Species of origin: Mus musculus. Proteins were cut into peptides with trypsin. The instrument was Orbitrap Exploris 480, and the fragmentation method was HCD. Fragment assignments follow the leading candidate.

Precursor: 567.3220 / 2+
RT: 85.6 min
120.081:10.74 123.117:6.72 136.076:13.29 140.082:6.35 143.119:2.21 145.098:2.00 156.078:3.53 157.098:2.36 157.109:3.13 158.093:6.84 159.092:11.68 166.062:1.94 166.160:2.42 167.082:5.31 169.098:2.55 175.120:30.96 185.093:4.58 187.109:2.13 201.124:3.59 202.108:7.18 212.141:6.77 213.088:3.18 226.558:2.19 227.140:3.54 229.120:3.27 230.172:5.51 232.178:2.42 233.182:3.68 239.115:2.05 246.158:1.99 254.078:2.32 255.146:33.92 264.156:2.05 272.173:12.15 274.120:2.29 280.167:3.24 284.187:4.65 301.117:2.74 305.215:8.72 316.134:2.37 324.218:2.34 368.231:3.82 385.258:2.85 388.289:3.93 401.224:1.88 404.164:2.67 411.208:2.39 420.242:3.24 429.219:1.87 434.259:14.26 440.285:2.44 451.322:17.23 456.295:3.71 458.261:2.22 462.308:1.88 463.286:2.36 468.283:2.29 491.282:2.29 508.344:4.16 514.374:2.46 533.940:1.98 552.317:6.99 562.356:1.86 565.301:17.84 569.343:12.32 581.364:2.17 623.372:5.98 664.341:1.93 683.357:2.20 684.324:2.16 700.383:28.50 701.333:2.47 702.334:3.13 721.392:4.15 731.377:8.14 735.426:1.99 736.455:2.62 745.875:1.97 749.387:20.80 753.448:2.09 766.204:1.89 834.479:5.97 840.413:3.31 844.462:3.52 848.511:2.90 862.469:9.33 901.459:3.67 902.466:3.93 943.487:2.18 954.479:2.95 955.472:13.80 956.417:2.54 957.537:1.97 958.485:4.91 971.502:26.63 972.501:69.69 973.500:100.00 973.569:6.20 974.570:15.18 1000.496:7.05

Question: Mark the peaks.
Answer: 157.109 (y1-H2O); 158.093 (y1-NH3); 175.120 (y1); 255.146 (y2-NH3); 272.173 (y2); 305.215 (cleaved tag); 316.134 (int MPS); 368.231 (y3-NH3); 385.258 (y3); 429.219 (int MPSL); 434.259 (b1); 552.317 (y5-NH3); 565.301 (b2); 569.343 (y5); 683.357 (y6-NH3); 700.383 (y6); 721.392 (a4); 731.377 (b4-H2O); 749.387 (b4); 834.479 (a5); 844.462 (b5-H2O); 862.469 (b5)

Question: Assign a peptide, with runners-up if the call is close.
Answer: [+304.2071]-EMPSLPR [0.90]

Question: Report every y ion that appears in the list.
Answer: y1, y2, y3, y5 and y6.